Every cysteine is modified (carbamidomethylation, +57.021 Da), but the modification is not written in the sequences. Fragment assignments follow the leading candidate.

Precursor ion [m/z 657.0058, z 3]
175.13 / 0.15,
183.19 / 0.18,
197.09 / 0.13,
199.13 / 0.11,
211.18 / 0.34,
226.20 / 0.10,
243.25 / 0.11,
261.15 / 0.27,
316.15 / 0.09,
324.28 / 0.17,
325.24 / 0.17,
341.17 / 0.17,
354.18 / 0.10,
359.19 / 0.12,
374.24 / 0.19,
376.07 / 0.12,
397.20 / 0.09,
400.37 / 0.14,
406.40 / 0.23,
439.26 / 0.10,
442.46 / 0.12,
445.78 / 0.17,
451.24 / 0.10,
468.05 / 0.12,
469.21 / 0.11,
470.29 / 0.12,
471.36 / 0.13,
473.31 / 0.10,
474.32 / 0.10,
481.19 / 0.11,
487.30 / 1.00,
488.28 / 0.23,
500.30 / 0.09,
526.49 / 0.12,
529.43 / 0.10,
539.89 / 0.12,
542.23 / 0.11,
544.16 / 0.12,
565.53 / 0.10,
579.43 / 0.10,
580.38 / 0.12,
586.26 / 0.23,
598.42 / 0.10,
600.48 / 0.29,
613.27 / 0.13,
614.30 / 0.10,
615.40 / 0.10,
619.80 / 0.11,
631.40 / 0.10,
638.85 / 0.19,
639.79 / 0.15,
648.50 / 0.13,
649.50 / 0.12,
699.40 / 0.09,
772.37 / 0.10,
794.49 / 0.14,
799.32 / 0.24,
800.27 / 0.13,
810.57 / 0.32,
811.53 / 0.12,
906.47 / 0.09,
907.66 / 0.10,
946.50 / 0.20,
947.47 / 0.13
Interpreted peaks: a2 at 175.13 | y2 at 261.15 | b8^2+ at 400.37 | y4-NH3 at 470.29 | y4 at 487.30 | y4 isotope at 488.28 | b11^2+ at 580.38 | y5 at 600.48 | b6 at 631.40 | b8 at 799.32 | b8 isotope at 800.27 | y7 at 810.57 | y7 isotope at 811.53 | b9 at 946.50 | b9 isotope at 947.47
Interpretation: DSENKGPAFVNPLIPENK
Posterior probability: 90%
Mods: none
Error: +0.2 ppm
Source protein: Acyl-coenzyme A thioesterase 9, mitochondrial (Acot9, Q9R0X4)
Organism: Mus musculus
Residues whose order the peaks leave open: D1-G6, P7-A8, V10-N11, P12-L13, P15-E16, N17-K18

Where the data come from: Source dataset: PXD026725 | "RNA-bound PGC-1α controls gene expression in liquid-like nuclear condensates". The sample is from Mus musculus. The study asks how the C-terminal domain of the transcriptional coactivator PGC-1α binds RNA and assembles protein complexes in muscle cells. Recombinant His-tagged PGC-1α CTD was used to pull down interacting proteins from C2C12 myotube nuclear extracts, with or without RNase treatment, against no-bait controls; TMT proteomics was also performed. Proteins were proteolysed with trypsin. Expect fragment mass errors of up to 0.5 m/z.